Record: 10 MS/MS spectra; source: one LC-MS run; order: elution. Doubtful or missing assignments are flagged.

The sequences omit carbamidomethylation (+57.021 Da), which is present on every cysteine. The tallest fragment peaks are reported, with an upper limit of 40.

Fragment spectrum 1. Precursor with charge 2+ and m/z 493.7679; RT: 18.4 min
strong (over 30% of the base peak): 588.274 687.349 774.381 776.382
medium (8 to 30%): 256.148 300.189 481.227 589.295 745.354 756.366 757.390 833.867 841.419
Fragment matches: 588.274 y5, 687.349 y6, 774.381 y7, 300.189 b3, 756.366 y7-H2O
Candidate sequences:
1) LVSVSDNPR (confidence 0.80)
Neutral mass: 985.521 Da

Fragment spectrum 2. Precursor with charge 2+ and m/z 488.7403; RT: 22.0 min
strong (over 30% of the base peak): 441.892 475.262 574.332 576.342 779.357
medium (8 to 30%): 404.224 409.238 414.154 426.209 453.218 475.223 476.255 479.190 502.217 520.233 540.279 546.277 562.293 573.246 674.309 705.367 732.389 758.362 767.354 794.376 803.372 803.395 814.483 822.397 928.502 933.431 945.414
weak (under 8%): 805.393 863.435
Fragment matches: 404.224 y4, 475.262 y5, 574.332 y6, 705.367 y7, 453.218 y9²⁺, 502.217 b5, 573.246 b6
Candidate sequences:
1) AMS[-18.0106]MVAGTAR (confidence 0.85)
Modifications: dehydration on S3
Molecular formula: C39H69N13O12S2
Matched intensity: 32%
Protein: Large ribosomal subunit protein uL11 (rplK, A5FIK2)
Protein positions: 124-133
Taxon: Flavobacterium johnsoniae
Neutral mass: 975.466 Da

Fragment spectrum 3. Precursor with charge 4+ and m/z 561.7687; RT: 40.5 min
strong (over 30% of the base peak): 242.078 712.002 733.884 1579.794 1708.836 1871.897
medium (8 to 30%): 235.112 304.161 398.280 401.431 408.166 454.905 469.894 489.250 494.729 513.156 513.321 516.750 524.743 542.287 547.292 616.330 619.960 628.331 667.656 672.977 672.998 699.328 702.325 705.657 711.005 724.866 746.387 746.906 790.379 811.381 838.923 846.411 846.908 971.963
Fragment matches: none
Candidate sequences: no reliable match
Neutral mass: 2243.046 Da

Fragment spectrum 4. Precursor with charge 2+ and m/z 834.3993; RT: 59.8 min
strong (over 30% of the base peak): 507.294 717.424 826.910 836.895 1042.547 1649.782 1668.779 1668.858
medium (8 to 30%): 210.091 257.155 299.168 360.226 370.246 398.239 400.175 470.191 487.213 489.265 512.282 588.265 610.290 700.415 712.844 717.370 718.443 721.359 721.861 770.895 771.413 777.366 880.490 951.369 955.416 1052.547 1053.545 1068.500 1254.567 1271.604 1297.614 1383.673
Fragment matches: 360.226 y3, 507.294 y4, 717.424 y6, 880.490 y7, 1052.547 y9, 487.213 b5, 951.369 b9, 700.415 y6-NH3, 470.191 b5-NH3
Candidate sequences:
1) TNGVDEN[+0.9840]GYPLFVNK (confidence 0.75)
Neutral mass: 1666.784 Da

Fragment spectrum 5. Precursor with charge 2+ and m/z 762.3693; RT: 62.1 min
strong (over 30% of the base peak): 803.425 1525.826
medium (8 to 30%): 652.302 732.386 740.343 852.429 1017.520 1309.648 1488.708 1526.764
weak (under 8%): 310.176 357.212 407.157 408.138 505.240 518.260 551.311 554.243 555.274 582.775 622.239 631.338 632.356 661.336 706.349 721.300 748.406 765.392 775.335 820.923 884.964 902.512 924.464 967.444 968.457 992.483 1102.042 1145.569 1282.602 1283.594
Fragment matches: 518.260 y4, 631.338 y5, 732.386 y6, 803.425 y7, 1017.520 y9, 1309.648 y11, 622.239 b5, 721.300 b6, 408.138 YQ[+0.9840]D internal
Candidate sequences:
1) DVYQ[+0.9840]DVATIDVER (confidence 0.55)
Neutral mass: 1522.724 Da

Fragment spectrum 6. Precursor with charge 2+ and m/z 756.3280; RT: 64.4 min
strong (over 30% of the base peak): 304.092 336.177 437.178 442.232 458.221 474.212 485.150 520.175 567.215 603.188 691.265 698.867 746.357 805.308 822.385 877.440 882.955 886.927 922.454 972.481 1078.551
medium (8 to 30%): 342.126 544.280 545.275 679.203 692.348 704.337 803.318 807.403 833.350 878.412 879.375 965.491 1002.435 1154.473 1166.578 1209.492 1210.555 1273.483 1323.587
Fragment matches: 544.280 y5, 822.385 y7, 304.092 b3, 520.175 b5, 803.318 b8-H2O
Candidate sequences:
1) N[+0.9840]GMTDAVMFNPEGK (confidence 0.25)
Neutral mass: 1510.641 Da

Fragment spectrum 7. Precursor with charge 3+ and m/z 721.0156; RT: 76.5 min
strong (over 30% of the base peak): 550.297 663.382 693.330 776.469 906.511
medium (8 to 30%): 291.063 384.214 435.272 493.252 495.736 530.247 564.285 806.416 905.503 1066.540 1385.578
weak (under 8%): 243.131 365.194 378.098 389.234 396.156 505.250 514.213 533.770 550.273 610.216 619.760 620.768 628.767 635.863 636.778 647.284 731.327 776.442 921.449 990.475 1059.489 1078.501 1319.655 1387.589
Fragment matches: 435.272 y3, 550.297 y4, 663.382 y5, 776.469 y6, 905.503 y7, 365.194 b3, 493.252 b4, 564.285 b5, 693.330 b6, 806.416 b7, 921.449 b8, 990.475 b9-H2O, 495.736 b9-H2O²⁺, 619.760 b11-NH3²⁺, 906.511 y7+i
Candidate sequences:
1) NIHQAEIDSSCELIDFLR selected as M+1 (confidence 0.50)
Neutral mass: 2160.025 Da (M+1 peak)

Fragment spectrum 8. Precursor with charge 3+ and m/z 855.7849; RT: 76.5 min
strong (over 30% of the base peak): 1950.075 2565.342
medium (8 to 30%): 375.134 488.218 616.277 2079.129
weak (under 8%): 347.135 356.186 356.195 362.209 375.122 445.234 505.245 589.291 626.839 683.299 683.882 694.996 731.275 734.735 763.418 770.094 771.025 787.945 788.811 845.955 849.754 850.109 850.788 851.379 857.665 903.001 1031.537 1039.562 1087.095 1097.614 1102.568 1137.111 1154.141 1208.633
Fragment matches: 362.209 y3, 787.945 y14²⁺, 1950.075 y17, 1039.562 y18²⁺, 375.134 b3, 488.218 b4, 616.277 b5, 1102.568 b19²⁺, 1087.095 y19-H2O²⁺, 1208.633 y21-H2O²⁺, 347.135 a3, 850.109 precursor-NH3³⁺, 2565.342 precursor, 356.195 NLQ internal
Candidate sequences:
1) MENLQFIDPLLHGIKPIEN[+0.9840]NTK (confidence 0.50)
Neutral mass: 2564.333 Da

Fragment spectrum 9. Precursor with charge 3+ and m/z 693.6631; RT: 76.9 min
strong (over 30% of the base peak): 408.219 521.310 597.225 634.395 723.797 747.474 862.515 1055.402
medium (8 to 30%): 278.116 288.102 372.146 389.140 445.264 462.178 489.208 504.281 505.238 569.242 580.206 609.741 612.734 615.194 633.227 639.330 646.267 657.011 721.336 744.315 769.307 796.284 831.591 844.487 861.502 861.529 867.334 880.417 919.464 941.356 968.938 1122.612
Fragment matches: 408.219 y3, 521.310 y4, 634.395 y5, 747.474 y6, 861.529 y7, 597.225 b5, 941.356 b8, 1055.402 b9, 504.281 y4-NH3, 844.487 y7-NH3, 580.206 b5-NH3, 796.284 b7-NH3, 505.238 NYNL internal
Candidate sequences:
1) YN[+0.9840]GNFSEQNYNLLLNFK (confidence 0.70)
2) YNGN[+0.9840]FSEQNYNLLLNFK (confidence 0.25)
The site of the modification is ambiguous.
Protein: SusC-like TonB-dependent receptor (Fjoh_0403, A5FMY7)
Protein positions: 557-573
Taxon: Flavobacterium johnsoniae
Neutral mass: 2077.967 Da

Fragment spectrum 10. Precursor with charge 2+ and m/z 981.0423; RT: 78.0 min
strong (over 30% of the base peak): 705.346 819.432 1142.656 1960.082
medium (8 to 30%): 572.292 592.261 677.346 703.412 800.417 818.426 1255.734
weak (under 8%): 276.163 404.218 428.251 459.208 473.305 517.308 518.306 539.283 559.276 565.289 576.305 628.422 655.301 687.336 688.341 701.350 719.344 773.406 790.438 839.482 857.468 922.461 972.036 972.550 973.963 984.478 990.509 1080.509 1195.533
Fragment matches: 404.218 y3, 517.308 y4, 592.261 b5, 705.346 b6, 800.417 y8-NH3, 687.336 b6-H2O, 972.036 precursor-H2O²⁺
Candidate sequences:
1) HPDLELQLVVAASALLDR[+0.9840] (confidence 0.35)
Neutral mass: 1960.070 Da

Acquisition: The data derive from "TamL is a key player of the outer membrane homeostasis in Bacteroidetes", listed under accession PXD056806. organism=Flavobacterium johnsoniae. The sample was digested using trypsin. Measurements were performed with timsTOF Pro as the instrument.